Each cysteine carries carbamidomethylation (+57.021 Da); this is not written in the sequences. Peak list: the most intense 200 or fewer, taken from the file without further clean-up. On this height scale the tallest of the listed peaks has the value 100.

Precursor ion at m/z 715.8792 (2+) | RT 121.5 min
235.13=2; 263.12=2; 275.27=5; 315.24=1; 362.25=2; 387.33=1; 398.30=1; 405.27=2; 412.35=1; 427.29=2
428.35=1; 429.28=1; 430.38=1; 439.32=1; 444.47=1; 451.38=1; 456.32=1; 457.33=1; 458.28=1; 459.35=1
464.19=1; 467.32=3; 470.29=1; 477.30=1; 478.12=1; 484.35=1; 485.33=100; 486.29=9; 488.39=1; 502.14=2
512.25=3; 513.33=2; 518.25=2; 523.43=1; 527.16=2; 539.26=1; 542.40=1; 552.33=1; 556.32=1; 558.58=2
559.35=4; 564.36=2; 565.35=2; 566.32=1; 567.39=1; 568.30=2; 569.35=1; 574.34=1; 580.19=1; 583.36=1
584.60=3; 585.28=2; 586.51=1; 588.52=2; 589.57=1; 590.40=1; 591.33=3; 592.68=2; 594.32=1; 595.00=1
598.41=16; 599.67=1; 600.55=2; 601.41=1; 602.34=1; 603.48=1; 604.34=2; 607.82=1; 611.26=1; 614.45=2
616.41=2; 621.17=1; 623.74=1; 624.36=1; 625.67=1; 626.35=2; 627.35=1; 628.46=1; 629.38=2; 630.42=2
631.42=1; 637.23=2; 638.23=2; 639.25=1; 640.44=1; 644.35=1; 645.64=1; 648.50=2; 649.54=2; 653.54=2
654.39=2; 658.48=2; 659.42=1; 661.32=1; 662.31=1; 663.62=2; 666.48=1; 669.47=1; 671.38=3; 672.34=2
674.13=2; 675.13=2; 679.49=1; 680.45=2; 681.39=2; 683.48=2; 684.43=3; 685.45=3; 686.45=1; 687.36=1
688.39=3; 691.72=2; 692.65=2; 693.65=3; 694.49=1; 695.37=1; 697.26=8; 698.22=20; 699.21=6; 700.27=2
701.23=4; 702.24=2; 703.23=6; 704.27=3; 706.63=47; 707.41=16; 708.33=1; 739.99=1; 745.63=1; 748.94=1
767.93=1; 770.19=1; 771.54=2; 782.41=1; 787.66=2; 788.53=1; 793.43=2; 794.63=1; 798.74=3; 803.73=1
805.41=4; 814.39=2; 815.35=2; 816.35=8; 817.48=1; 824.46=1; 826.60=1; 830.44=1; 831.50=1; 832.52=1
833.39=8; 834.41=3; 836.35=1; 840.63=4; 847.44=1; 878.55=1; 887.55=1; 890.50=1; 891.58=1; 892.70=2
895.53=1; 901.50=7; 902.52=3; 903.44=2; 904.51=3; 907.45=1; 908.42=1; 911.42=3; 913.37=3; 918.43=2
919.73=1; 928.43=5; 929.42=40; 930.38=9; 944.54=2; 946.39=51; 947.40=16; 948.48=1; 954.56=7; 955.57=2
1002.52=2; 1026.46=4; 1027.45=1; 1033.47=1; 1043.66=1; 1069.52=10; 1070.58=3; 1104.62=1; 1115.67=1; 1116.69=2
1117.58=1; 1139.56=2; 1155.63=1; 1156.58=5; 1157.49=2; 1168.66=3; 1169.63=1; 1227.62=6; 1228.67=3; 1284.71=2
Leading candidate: DFVDNELIPIAGK
Estimated confidence: 0.99
Mods: none | Mass error: -1.0 ppm | Backbone bonds with an ion: 8 of 12 | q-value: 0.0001 | Precursor neutral mass: 1429.744 Da | Stretches of unproven order: D1-F2, E6-L7, P9-I10, G12-K13
Identified fragments:
ion	m/z
b(2)	263.12
y(3)	275.27
b(3)	362.25
y(5)-H2O	467.32
y(5)	485.33
y(5) 13C	486.29
b(5)	591.33
y(6)	598.41
b(6)-NH3	703.23
b(6)-NH3 13C	704.27
precursor-H2O 2+	706.63
a(7)	805.41
b(7)-NH3	816.35
b(7)-NH3 13C	817.48
b(7)	833.39
b(7) 13C	834.41
y(8)	840.63
a(8)	918.43
b(8)-H2O	928.43
b(8)-NH3	929.42
b(8)-NH3 13C	930.38
b(8)	946.39
b(8) 13C	947.40
y(9)	954.56
y(9) 13C	955.57
b(9)-NH3	1026.46
b(9)-NH3 13C	1027.45
y(10)	1069.52
y(10) 13C	1070.58
b(10)	1156.58
b(10) 13C	1157.49
y(11)	1168.66
y(11) 13C	1169.63
b(11)	1227.62
b(11) 13C	1228.67

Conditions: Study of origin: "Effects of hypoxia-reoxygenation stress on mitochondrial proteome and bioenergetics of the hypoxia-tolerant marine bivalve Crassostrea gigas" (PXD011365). The material is from Magallana gigas. Sample conditions: material: gill mitochondria; extract: phosphoprotein-enriched mitochondrial proteins. Digestion enzyme: trypsin. Acquired with CID fragmentation. Fragment tolerance: 0.5 m/z.